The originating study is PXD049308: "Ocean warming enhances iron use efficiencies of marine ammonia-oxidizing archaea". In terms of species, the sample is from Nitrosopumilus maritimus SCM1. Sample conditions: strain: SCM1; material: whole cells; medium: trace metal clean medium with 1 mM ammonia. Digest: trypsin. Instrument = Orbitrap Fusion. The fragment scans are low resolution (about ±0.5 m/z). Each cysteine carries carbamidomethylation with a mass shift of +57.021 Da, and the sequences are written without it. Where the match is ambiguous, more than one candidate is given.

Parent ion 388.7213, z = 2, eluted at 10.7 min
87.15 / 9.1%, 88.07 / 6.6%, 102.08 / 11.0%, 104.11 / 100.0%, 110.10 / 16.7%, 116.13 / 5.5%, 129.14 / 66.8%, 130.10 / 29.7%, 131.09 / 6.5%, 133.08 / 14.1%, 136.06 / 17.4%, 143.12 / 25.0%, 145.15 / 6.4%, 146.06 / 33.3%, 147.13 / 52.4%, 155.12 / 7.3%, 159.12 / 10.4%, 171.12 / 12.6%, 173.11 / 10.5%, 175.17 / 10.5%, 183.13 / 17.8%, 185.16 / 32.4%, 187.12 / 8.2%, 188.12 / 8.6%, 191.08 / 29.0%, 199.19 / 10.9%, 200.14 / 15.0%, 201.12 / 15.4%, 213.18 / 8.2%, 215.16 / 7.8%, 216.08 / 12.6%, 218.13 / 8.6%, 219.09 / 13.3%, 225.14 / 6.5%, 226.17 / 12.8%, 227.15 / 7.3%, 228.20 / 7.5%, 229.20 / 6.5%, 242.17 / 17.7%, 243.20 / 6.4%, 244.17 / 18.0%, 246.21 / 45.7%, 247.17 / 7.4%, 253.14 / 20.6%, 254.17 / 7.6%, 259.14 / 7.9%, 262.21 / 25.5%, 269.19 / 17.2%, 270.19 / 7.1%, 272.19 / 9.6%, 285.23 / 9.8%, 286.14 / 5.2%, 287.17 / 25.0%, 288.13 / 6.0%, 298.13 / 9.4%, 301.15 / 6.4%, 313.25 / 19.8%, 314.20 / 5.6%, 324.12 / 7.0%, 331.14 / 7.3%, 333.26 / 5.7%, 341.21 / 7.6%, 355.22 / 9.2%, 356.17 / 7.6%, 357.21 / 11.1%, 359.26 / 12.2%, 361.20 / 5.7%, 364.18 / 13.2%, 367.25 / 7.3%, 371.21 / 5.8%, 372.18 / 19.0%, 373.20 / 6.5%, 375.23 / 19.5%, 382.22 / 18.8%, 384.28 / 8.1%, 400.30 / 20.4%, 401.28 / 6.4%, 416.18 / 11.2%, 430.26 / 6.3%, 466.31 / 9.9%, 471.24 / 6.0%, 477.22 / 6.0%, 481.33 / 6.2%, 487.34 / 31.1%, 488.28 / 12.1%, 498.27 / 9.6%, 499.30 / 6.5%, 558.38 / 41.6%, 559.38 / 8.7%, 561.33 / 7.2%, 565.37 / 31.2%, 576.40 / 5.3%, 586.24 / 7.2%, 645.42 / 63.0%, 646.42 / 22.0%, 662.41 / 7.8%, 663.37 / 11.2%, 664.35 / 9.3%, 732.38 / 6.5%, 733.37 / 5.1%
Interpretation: MSAGALVK
Estimated probability: 99%
Modifications: none | Theoretical neutral mass: 775.4262 Da | Precursor error: +2.4 ppm | Backbone bonds with an ion: 7 of 7 | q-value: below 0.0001 | Protein match: pyruvate, phosphate dikinase (Nmar_0951, A9A2D6) | Protein's organism: Nitrosopumilus maritimus
Marked peaks:
147.13: y1
246.21: y2
359.26: y3
430.26: y4
487.34: y5
244.17: y5^2+
558.38: y6
645.42: y7
219.09: b2
129.14: y1-18
228.20: y2-18
201.12: b2-18
272.19: b3-18
191.08: a2
262.21: a3
488.28: y5 isotope
559.38: y6 isotope
646.42: y7 isotope